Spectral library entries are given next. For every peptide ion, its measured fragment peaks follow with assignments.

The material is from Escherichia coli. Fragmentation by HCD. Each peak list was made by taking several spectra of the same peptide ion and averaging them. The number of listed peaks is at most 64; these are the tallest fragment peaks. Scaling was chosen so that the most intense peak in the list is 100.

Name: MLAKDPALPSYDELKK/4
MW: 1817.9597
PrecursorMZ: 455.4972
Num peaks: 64
129.102 44 y1-H2O
130.086 12 y1-NH3
133.086 7
136.076 18 imm Y
143.117 11
147.113 17 y1
157.097 11
157.133 6
159.092 17
169.097 7
171.113 5
172.115 8
173.128 6
175.119 15
185.092 10
199.180 7
200.139 5
201.123 4
217.137 21 a2
223.107 4
235.107 5
239.089 10
244.166 8
245.131 6 b2
267.118 5
275.208 5 y2
284.124 5 internal DPA
295.115 4
327.174 10 y8 3+
371.229 4 internal ELK
375.200 5
388.290 4 y3
389.213 4 y6-H2O 2+
412.255 100
440.545 6
449.206 5
451.267 4
459.247 4 y12 3+
463.182 5 internal PSYD
475.251 5
483.255 8
490.257 35 y8 2+
491.254 5
524.245 9
542.305 14
551.245 5
559.285 6 b5
560.340 6
603.270 8
603.775 15
609.260 5
622.319 11
632.362 4 y5
684.403 5
707.408 9
708.412 12
727.381 22 b7
749.395 8
775.417 4
776.422 5
777.420 7 y6-H2O
795.438 23
882.456 21 y7
979.508 12 y8
P(correct): 99%

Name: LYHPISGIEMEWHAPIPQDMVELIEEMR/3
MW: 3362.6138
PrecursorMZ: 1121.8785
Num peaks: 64
235.121 8 internal HP
261.129 5
301.131 4 internal YH
306.162 8 y2
370.226 6
372.167 5
374.214 25
396.206 18 b3-H2O
414.217 100 b3
435.206 4 y3
487.299 30
564.249 5 y4
600.383 7
624.354 5 b5
638.357 10
659.311 5
677.334 4 y5
685.824 4
694.829 7
745.360 19 y12 2+
783.388 6
790.415 7 y6
797.385 14 b13 2+
832.904 18 b14 2+
852.490 24
857.415 6
881.457 5
886.449 5
919.461 7 y7
937.974 9 b16 2+
954.468 7 y16 2+
965.567 5
1010.515 6
1018.525 5 y8
1023.833 6
1029.834 7 y26 3+
1043.493 5
1047.519 4 y17 2+
1128.559 5
1149.573 15 y9
1152.562 5
1181.555 9
1223.607 6
1242.595 5
1252.597 17
1264.606 8 y10
1270.629 12 b11
1327.645 6
1370.657 8 y23 2+
1427.199 5 y24 2+
1456.709 13 b12
1462.735 10
1467.212 5 y25-NH3 2+
1475.722 56 y25 2+
1489.716 68 y12
1576.794 6
1593.764 5 b13
1602.793 5 y13
1643.945 75
1664.807 8 b14
1699.853 84 y14
1770.896 24 y15
1778.862 4
1907.958 8 y16
P(correct): 99%

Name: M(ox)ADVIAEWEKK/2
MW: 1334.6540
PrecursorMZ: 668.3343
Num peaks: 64
101.071 8
102.055 14 imm E
110.072 21
120.081 19
127.087 16
129.102 99 y1-H2O
130.086 21 y1-NH3
134.993 15
136.076 37
147.113 43 y1
155.082 16 b2-CH4SO
159.092 9 imm W
169.134 8
171.113 11
171.150 46
175.119 28
185.165 29 internal VI-CO
186.124 32
187.108 8
191.085 72 a2
195.113 8
197.128 25
201.123 8
210.026 9
213.159 24 internal VI
215.139 15
219.080 89 b2
225.124 33
240.135 11
244.166 33
270.109 19 b3-CH4SO
275.208 34 y2
296.161 27
316.095 7 b3-H2O
334.107 78 b3
341.182 9
369.177 16 b4-CH4SO
404.251 12 y3
405.181 38 a4
432.257 17
433.175 61 b4
460.252 29
516.210 10 internal AEWE
546.260 14 b5
559.306 16
590.330 54 y4
599.810 14
600.308 21
627.823 18
636.336 67 parent-CH4SO 2+
650.323 10
659.332 20 parent-H2O 2+
659.834 22 parent-H2O 2+ 13C
719.370 27 y5
746.344 9 b7
790.410 100 y6
794.414 23
903.493 97 y7
923.458 34
1002.563 42 y8
1093.566 32
1117.590 57 y9
1188.626 17 y10
1198.608 14
P(correct): 99%